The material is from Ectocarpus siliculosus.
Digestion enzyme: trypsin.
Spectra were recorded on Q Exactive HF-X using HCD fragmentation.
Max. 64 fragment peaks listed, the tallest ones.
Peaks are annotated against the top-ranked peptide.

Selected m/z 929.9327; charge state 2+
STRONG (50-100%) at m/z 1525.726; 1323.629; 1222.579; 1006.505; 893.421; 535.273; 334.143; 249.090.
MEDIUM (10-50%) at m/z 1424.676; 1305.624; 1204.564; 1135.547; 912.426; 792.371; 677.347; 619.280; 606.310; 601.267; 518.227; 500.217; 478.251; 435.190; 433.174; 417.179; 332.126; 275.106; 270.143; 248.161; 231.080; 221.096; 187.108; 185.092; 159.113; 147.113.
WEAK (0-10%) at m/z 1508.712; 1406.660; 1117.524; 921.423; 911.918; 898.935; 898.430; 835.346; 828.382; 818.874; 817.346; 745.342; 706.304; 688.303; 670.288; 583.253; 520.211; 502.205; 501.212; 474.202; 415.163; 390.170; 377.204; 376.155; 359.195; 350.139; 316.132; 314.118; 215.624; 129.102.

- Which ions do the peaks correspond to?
  129.102 is y1-H2O; 147.113 is y1; 159.113 is a2; 187.108 is b2; 221.096 is internal-M(ox)T-CO; 231.080 is internal-M(ox)T-H2O; 248.161 is y2; 249.090 is internal-M(ox)T; 270.143 is b3-CH4SO; 316.132 is b3-H2O; 332.126 is internal-M(ox)TT-H2O; 334.143 is b3; 350.139 is internal-M(ox)TT; 359.195 is y3-H2O; 377.204 is y3; 417.179 is b4-H2O; 435.190 is b4; 478.251 is y4; 518.227 is b5-H2O; 535.273 is y5; 606.310 is y6; 619.280 is b6-H2O; 677.347 is y7; 706.304 is b7-H2O; 792.371 is y8; 835.346 is b8-H2O; 893.421 is y9; 921.423 is p-NH3++; 1006.505 is y10; 1135.547 is y11; 1204.564 is y12-H2O; 1222.579 is y12; 1305.624 is y13-H2O; 1323.629 is y13; 1406.660 is y14-H2O; 1424.676 is y14; 1525.726 is y15

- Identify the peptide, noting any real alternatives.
  SVM(ox)TTTSEITDAAGTETK
Assignment confidence: very high